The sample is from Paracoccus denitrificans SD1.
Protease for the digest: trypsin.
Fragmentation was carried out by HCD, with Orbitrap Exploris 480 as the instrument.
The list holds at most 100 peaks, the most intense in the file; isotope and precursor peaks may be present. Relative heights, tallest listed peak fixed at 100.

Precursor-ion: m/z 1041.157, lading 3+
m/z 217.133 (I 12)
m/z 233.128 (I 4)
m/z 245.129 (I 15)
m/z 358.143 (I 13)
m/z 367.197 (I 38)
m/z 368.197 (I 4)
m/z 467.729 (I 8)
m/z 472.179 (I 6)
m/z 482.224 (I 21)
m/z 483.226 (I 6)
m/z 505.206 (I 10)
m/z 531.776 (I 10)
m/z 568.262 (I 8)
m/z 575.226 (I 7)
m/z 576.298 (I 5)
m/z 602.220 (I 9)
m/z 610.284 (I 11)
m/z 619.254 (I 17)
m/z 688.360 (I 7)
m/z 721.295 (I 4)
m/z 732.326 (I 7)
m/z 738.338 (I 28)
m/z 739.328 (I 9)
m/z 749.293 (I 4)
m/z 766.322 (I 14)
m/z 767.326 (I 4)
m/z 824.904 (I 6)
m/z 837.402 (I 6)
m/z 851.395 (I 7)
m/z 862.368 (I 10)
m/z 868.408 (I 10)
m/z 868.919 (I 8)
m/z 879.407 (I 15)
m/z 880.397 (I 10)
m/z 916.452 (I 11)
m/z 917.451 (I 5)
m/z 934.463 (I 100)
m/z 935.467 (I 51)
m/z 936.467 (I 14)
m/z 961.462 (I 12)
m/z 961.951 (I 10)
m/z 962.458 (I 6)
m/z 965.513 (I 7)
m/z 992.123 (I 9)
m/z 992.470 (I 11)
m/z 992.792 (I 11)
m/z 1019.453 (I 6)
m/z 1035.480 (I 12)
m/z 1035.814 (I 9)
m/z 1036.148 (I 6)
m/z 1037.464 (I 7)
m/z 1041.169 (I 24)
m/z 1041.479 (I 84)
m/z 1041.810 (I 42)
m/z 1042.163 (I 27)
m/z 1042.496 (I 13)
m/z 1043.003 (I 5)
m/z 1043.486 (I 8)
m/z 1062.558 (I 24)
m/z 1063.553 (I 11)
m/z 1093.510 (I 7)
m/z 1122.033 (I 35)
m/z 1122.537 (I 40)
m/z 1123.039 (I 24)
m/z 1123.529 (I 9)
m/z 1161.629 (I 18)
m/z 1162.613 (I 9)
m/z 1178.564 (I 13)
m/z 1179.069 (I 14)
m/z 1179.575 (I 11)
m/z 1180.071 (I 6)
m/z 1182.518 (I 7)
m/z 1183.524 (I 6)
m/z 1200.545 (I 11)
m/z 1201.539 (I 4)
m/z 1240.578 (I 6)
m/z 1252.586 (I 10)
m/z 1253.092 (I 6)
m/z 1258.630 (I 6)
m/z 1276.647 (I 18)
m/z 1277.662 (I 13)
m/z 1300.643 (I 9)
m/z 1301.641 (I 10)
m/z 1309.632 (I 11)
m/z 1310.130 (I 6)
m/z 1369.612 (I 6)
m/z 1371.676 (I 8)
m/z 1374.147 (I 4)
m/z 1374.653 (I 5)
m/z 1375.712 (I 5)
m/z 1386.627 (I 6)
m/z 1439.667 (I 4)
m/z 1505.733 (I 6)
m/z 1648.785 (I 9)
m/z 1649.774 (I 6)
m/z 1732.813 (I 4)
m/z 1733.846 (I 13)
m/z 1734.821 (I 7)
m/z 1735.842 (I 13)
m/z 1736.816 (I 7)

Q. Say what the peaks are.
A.
217.133	a2
245.129	b2
358.143	internal PME
367.197	y3
368.197	y3 13C
467.729	y10++
482.224	y4
483.226	y4 13C
505.206	b4
531.776	y11++
602.220	b5-NH3
610.284	y6
619.254	b5
688.360	y14++
738.338	y8
749.293	b6-NH3
766.322	b6
767.326	b6 13C
824.904	y17++
837.402	y9
862.368	b7-NH3
868.408	y18++
879.407	b7
934.463	y10
935.467	y10 13C
936.467	y10 13C2
961.462	y19++
1019.453	b9-H2O
1035.480	parent-NH3+++
1035.814	parent-NH3+++ 13C
1036.148	parent-NH3+++ 13C2
1037.464	b9
1062.558	y11
1063.553	y11 13C
1093.510	y21++
1122.033	y22++
1122.537	y22++ 13C
1123.039	y22++ 13C2
1161.629	y12
1178.564	y23++
1179.069	y23++ 13C
1179.575	y23++ 13C2
1180.071	y23++ 13C3
1182.518	b10-H2O
1183.524	b10-H2O 13C
1200.545	b10
1201.539	b10 13C
1258.630	y13-H2O
1276.647	y13
1300.643	y25-NH3++
1369.612	b11-NH3
1375.712	y14
1386.627	b11
1648.785	y17
1735.842	y18

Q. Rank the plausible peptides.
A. FPMENFIGTYWSGSEVDVKPVGAGAN(deam)GYK
Estimated confidence: 99%
Other candidates: none

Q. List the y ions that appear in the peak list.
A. y3, y4, y6, y8, y9, y10, y11, y12, y13, y14, y17, y18, y19, y21, y22 and y23.

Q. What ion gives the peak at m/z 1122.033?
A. It is y22++ at m/z 1122.033: the last 22 residues (GTYWSGSEVDVKPVGAGANGYK), charge 2+.

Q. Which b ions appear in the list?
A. b2, b4, b5, b6, b7, b9, b10 and b11.